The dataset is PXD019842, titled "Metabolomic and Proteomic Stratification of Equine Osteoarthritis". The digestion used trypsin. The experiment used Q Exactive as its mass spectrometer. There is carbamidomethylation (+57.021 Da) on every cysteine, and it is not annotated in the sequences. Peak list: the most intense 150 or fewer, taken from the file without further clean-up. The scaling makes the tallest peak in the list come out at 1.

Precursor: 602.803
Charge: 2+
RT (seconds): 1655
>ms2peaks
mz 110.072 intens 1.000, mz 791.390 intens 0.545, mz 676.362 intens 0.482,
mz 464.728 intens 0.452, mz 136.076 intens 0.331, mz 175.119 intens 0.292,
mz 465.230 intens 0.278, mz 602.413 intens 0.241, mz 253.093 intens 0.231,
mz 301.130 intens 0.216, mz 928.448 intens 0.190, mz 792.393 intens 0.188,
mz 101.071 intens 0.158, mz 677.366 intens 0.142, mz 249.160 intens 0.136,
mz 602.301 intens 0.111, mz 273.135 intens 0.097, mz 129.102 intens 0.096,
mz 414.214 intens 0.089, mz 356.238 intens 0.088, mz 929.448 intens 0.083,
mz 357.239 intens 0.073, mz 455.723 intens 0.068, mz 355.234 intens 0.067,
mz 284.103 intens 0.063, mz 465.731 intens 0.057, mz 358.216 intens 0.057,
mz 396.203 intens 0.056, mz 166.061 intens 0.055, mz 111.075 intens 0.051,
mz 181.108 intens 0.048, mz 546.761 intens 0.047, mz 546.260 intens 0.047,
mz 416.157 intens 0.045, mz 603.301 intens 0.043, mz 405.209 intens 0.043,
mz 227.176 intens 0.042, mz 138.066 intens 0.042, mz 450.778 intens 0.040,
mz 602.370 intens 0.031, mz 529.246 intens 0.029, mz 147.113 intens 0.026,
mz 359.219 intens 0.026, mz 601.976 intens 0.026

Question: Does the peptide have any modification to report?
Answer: The answer is no.

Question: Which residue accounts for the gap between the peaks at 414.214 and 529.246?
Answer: A residue mass of 115.027, that of aspartate (D), matches the observed gap of 115.032.

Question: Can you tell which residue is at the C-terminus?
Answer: It is arginine (R).

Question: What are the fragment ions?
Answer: 110.072: immonium H | 111.075: immonium H isotope | 136.076: immonium Y | 175.119: y1 | 249.160: a2 | 253.093: internal-HD | 273.135: internal-YH-28 | 301.130: internal-YH | 396.203: y7^2+ | 405.209: y3 | 414.214: b3 | 416.157: internal-YHD | 455.723: y8-18^2+ | 464.728: y8^2+ | 465.230: y8^2+ isotope | 465.731: y8^2+ 2nd isotope | 529.246: b4 | 546.260: y9^2+ | 546.761: y9^2+ isotope | 676.362: y6 | 677.366: y6 isotope | 791.390: y7 | 792.393: y7 isotope | 928.448: y8 | 929.448: y8 isotope

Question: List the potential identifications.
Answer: IYHDGTITER - 0.99